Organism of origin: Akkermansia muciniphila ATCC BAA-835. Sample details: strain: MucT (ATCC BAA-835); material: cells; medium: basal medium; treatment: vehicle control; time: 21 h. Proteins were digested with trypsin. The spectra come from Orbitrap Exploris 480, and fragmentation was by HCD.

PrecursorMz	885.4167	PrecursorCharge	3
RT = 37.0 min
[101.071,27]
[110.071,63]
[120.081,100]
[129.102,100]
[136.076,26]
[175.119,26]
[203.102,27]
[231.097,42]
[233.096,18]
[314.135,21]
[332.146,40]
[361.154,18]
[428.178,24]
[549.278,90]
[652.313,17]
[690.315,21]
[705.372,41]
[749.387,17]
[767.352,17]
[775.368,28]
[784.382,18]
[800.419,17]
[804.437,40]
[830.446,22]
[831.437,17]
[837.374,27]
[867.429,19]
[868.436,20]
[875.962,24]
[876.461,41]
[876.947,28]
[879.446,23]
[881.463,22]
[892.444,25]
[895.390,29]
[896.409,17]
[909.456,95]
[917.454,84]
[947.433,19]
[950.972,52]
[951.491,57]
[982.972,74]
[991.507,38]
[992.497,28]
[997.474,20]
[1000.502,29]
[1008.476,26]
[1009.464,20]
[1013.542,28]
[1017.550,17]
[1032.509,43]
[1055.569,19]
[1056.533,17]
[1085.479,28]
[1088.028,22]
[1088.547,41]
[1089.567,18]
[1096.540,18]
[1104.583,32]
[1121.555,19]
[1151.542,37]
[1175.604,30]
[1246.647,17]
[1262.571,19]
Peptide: TETMQVMPELTM[+15.9949]ASHFVGVPYNR (75%); alternatively TETMQVM[+15.9949]PELTMASHFVGVPYNR (25%)
The doubt is over which residue is modified.
Observed mass: 2653.228 Da
Fragment assignments (first sequence): imm. F 120.081 | y4 549.278 | y16++ 917.454 | y17++ 982.972 | imm. H 110.071 | y17-CH4SO++ 950.972 | y18++ 1032.509 | b2 231.097 | y6 705.372 | b3 332.146 | y7 804.437 | y10 1175.604 | y18-CH4SO++ 1000.502 | a2 203.102 | imm. Q 101.071 | y1 175.119 | imm. Y 136.076 | y19-NH3++ 1088.028 | b6 690.315 | b3-H2O 314.135 | internal TM 233.096 | y19++ 1096.540 | internal TMQ 361.154 | y11 1246.647